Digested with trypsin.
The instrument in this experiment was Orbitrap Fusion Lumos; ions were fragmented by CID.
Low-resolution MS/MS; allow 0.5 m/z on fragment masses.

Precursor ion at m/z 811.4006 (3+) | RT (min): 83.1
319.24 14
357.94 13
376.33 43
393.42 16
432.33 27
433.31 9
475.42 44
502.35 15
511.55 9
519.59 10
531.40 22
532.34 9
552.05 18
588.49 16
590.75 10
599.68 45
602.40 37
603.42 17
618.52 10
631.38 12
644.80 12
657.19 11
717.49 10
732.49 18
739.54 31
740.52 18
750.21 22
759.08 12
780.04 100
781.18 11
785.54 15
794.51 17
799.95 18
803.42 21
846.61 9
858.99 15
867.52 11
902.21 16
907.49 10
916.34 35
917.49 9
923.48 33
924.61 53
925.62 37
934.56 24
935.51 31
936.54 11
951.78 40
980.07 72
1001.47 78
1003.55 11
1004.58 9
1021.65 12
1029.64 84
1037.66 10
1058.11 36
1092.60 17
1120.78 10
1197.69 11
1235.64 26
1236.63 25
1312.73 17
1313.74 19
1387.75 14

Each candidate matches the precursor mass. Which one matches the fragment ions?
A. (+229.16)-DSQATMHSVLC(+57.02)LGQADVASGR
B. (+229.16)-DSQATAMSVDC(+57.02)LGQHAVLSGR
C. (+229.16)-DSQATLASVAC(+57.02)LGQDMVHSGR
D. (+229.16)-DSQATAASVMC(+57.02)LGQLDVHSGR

Final answer: B, (+229.16)-DSQATAMSVDC(+57.02)LGQHAVLSGR.

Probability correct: 99%
Annotation:
319.24 y3
432.33 y4 or b2
519.59 y10^2
531.40 y5
599.68 y11^2
602.40 y6
618.52 b10^2
631.38 b4
657.19 y12^2
732.49 b5
739.54 y7
740.52 y7+i
750.21 y14^2
785.54 b6-H2O
803.42 b6
867.52 y8
916.34 b15^2
924.61 y9
925.62 y9+i
934.56 b7
951.78 b16^2
1003.55 b8-H2O
1021.65 b8
1037.66 y10
1120.78 b20-H2O^2 or b9
1197.69 y11
1235.64 b10
1312.73 y12